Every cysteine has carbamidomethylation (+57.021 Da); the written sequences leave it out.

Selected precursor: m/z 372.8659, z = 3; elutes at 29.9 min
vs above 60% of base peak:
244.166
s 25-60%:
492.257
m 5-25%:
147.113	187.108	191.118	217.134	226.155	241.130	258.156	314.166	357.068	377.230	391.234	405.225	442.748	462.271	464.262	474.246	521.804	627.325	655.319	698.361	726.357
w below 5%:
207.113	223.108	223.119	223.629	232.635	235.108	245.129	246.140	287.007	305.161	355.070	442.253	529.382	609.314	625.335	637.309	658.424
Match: TRFSYAFPK - 0.99
Elemental formula: C54H77N13O13 | Observed mass: 1115.576 Da | Order taken from the database: T1-R2
Explained peaks: 244.166 -> y(2)+; 492.257 -> b(4)+; 462.271 -> y(4)+; 391.234 -> y(3)+; 464.262 -> a(4)+; 655.319 -> b(5)+; 474.246 -> b(4)-H2O+; 241.130 -> b(2)-NH3+; 147.113 -> y(1)+; 627.325 -> a(5)+; 226.155 -> y(2)-H2O+; 258.156 -> b(2)+; 405.225 -> b(3)+; 726.357 -> b(6)+; 698.361 -> a(6)+; 377.230 -> a(3)+; 217.134 -> internal FP-CO; 625.335 -> y(5)+; 207.113 -> internal FS-CO; 637.309 -> b(5)-H2O+; 235.108 -> internal FS; 245.129 -> internal FP

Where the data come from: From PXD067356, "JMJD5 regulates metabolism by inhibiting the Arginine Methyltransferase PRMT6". The study covers Homo sapiens and Mus musculus. Sample conditions: genotype: JMJD5 catalytically dead mutant. The sample was digested using trypsin. Tandem mass spectra were obtained on Orbitrap Fusion Lumos by means of HCD fragmentation.